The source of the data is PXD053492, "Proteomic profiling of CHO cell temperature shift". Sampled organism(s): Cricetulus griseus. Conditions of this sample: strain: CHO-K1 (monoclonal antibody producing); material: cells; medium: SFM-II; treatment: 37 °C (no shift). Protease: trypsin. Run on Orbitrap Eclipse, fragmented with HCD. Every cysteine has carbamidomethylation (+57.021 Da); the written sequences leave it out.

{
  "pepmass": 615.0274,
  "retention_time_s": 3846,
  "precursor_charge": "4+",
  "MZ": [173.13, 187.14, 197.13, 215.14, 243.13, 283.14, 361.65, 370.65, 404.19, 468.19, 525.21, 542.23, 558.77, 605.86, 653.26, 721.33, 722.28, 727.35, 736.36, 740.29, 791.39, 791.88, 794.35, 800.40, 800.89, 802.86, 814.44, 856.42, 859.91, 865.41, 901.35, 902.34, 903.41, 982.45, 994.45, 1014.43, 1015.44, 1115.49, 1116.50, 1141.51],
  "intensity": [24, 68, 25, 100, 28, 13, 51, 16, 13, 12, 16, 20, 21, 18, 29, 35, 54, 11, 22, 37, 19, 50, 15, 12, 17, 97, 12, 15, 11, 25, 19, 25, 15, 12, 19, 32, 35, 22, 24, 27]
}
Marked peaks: 865.41 [y7], 994.45 [y8], 1141.51 [y9], 721.33 [y12²⁺], 802.86 [y13²⁺], 468.19 [b5], 525.21 [b6], 653.26 [b7], 740.29 [b8], 370.65 [b8²⁺], 794.35 [y13-NH3²⁺], 722.28 [b8-H2O], 361.65 [b8-H2O²⁺]
Sequence: HDGTGGQSIYGDKFEDENFNVK, probability 90%
Mass error: -3.1 ppm | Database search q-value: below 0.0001 | Observed mass: 2456.080 Da